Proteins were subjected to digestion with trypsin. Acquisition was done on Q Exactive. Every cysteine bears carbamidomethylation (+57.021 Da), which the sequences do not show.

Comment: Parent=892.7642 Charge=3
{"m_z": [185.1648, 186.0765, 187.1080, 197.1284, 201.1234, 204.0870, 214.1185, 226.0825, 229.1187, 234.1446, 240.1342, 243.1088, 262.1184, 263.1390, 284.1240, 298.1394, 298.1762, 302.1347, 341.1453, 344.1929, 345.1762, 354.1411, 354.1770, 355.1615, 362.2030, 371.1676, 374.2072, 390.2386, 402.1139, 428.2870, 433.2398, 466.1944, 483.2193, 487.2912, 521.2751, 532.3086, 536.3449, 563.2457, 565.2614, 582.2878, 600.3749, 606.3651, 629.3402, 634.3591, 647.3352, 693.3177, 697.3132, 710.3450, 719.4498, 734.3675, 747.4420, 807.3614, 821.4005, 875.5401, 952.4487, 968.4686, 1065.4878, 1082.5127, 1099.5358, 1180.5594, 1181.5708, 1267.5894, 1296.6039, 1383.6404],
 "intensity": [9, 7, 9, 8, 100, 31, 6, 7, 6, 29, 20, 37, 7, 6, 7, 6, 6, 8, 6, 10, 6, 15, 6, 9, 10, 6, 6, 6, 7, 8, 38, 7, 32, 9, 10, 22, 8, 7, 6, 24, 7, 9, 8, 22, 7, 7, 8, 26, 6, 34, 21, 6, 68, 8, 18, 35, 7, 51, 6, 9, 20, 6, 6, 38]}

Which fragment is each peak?
201.1234 (a2); 214.1185 (VN internal); 229.1187 (b2); 234.1446 (y2); 240.1342 (PAA internal); 243.1088 (QN internal); 262.1184 (NF internal); 284.1240 (SDV-H2O internal); 298.1762 (a3); 302.1347 (SDV internal); 344.1929 (y3-H2O); 345.1762 (y3-NH3); 354.1770 (PAAN internal); 362.2030 (y3); 371.1676 (QNQ internal); 433.2398 (y4); 483.2193 (PAANE internal); 532.3086 (y5); 565.2614 (b6-NH3); 582.2878 (b6); 647.3352 (y6); 693.3177 (b7-H2O); 734.3675 (y7); 821.4005 (y8); 968.4686 (y9); 1065.4878 (y10-NH3); 1082.5127 (y10); 1180.5594 (b11); 1181.5708 (y11); 1296.6039 (y12); 1383.6404 (y13)

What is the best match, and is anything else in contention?
DIPAANEVQNQISDVNFSSDVAQSK
Conf.: firm
Other candidates: nothing close

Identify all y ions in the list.
y2, y3, y4, y5, y6, y7, y8, y9, y10, y11, y12 and y13.